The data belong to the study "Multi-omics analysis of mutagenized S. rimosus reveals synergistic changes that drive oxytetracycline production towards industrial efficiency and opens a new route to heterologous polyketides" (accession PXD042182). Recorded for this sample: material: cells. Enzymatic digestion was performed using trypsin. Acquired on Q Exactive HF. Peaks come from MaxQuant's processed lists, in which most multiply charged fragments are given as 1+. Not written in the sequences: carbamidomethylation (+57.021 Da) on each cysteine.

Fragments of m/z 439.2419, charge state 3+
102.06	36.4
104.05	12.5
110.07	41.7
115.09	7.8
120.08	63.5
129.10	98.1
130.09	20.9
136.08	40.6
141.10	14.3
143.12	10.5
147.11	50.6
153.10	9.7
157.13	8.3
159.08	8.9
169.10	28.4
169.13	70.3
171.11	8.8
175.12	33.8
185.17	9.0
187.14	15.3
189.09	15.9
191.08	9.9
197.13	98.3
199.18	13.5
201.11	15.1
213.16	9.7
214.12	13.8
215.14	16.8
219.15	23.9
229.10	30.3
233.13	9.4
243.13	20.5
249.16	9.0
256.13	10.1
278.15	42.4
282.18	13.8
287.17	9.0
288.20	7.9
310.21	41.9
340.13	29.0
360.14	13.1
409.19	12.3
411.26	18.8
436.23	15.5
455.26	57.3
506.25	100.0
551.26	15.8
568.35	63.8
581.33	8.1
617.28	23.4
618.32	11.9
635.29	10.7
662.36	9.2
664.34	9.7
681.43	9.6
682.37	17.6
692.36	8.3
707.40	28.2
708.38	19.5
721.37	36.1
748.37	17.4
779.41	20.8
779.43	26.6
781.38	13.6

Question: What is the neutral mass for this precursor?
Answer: Taking the proton mass 1.00728 off the m/z and then multiplying by 3 gives 1314.704 Da.

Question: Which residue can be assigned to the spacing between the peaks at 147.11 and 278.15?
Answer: Subtraction gives 131.04, which matches the residue mass of methionine (M) (131.04).

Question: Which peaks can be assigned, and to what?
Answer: 147.11 [y1 +K], 278.15 [y2 +M], 409.19 [y3 +M], 506.25 [y4 +P], 635.29 [y5 +E], 748.37 [y6 +L], 287.17 [b3 +KAS], 455.26 [b5 +PA], 568.35 [b6 +L], 681.43 [b7 +L], 129.10 [y1-H2O], 130.09 [y1-NH3], 617.28 [y5-H2O], 256.13 [internal ASP], 282.18 [internal PAL], 360.14 [internal PMM], 102.06 [E immonium], 104.05 [M immonium]

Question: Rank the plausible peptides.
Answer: KASPALLEPMMK
Estimated probability: 0.99

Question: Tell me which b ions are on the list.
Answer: b3, b5, b6 and b7.

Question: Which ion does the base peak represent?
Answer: Assignment for m/z 506.25: y4, i.e. the last 4 residues (PMMK), charge 1+.

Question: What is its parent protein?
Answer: Elongation factor G (fusA1, A0ABY3Z3I9), residues 608 to 619.